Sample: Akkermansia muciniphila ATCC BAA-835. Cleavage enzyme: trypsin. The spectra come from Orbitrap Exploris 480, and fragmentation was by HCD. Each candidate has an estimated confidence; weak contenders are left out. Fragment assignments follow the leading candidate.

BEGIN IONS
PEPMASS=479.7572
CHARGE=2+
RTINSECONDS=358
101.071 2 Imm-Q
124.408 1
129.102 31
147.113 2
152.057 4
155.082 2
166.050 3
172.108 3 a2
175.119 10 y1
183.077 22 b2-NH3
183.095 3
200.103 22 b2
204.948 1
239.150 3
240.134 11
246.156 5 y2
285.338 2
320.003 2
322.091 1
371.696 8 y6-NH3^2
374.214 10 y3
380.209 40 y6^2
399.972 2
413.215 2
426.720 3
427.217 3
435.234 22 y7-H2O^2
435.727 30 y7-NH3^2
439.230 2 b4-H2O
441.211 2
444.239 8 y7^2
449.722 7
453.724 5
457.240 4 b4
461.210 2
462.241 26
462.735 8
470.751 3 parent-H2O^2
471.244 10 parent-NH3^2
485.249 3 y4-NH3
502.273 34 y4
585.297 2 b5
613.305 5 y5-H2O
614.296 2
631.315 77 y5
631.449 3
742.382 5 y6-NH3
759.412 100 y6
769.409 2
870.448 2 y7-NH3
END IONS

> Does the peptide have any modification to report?
Modifications to report: none.

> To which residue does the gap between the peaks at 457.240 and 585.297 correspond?
Peak-to-peak difference 128.057; matches glutamine (Q), residue mass 128.059.

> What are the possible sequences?
AQKEQQAR (confidence 99%)

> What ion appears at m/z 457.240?
At m/z 457.240 the ion is b4, which denotes the first 4 residues (AQKE), charge 1+.

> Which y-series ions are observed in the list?
y1, y2, y3, y4, y5, y6 and y7.

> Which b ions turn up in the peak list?
b2, b4 and b5.